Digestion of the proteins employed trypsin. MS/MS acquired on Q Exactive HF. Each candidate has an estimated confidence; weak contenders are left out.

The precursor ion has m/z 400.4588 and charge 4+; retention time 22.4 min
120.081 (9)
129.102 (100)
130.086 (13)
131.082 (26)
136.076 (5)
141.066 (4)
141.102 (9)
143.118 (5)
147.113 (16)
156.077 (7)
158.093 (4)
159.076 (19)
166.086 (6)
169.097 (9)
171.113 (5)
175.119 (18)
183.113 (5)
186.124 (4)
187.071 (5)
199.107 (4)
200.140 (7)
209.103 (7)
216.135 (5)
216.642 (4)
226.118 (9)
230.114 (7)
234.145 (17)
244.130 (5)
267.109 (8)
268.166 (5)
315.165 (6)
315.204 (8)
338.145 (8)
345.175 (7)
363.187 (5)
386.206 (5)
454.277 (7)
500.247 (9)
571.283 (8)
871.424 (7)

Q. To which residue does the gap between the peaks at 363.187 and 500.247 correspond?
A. A gap of 137.060 fits histidine (H), residue mass 137.059.

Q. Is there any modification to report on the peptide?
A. No modification to report.

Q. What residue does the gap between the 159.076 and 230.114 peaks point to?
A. Subtraction gives 71.038, which matches the residue mass of alanine (A) (71.037).

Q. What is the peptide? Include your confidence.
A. ASAAKDALGDKAHESK (99%)

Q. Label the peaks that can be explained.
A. 129.102 = y1-H2O+; 130.086 = y1-NH3+; 131.082 = a2+; 141.066 = b2-H2O+; 147.113 = y1+; 159.076 = b2+; 216.135 = y2-H2O+; 230.114 = b3+; 234.145 = y2+; 315.165 = int AKD; 338.145 = int AHE; 345.175 = y3-H2O+; 363.187 = y3+; 386.206 = int AAKD; 500.247 = y4+; 571.283 = y5+; 871.424 = y8+

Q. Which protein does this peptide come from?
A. Glucose-repressible gene protein (ALT_7230, A0AAN5YLY5, Aspergillus lentulus), residues 42 to 57.

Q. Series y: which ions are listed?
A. y1, y2, y3, y4, y5 and y8.